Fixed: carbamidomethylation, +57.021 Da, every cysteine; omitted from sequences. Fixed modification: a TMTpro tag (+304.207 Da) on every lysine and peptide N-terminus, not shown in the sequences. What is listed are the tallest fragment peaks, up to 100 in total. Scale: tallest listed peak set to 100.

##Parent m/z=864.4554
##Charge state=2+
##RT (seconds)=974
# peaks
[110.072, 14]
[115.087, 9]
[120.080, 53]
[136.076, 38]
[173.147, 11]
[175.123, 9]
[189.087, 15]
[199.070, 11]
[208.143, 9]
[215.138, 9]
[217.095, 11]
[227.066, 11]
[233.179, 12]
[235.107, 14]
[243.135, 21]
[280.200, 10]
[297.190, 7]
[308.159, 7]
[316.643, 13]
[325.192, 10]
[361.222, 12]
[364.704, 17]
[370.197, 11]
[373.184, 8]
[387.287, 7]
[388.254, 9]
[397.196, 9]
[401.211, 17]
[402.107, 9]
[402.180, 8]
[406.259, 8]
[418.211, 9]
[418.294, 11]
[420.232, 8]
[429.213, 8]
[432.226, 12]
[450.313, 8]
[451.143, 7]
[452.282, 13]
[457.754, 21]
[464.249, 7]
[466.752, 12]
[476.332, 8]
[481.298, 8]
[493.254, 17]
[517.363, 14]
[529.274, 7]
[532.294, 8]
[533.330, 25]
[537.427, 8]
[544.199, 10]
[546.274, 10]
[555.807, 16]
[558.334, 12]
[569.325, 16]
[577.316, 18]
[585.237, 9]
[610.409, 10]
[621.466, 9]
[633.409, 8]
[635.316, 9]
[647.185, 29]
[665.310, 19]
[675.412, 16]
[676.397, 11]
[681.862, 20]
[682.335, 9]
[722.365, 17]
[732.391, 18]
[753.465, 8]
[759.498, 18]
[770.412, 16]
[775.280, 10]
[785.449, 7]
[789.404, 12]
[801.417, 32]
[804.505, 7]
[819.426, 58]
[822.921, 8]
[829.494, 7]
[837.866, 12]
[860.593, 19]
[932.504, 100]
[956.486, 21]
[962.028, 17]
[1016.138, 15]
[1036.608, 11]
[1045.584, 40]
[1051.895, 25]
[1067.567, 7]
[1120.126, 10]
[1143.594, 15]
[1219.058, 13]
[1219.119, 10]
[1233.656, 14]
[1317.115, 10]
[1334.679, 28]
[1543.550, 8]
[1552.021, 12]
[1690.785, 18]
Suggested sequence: TYYSLITSFSEL (0.99)
Formula: C75[13C]7H123N13[15N]2O25 | Monoisotopic mass: 1726.8990 Da | Precursor mass error: -1.6 ppm | Explained intensity: 28% | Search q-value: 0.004 | Protein match: Enolase-phosphatase E1 (ENOPH1, Q9UHY7) | Residues: 244-255 | Organism: Homo sapiens | Precursor neutral mass: 1726.896 Da | Peptide ends: one end was not made by the enzyme | Residues the ladder does not order: T7-S8, F9-L12
Assigned peaks:
932.504  b5
819.426  b4
120.080  imm. F
1045.584  b6
136.076  imm. Y
801.417  b4-H2O
243.135  y2-H2O
665.310  y6-H2O
732.391  b3
569.325  b2
1233.656  b8
406.259  b1

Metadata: Source species: Homo sapiens. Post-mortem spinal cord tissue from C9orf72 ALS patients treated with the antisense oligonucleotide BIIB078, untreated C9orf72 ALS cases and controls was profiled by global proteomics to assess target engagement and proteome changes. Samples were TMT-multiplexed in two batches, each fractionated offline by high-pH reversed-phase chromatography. Experimental condition: run type: fraction series; material: spinal cord tissue; extract: high-pH reversed-phase peptide fraction; fraction: 23. The enzyme used for digestion was trypsin. MS instrument: Orbitrap Astral | fragmentation: HCD.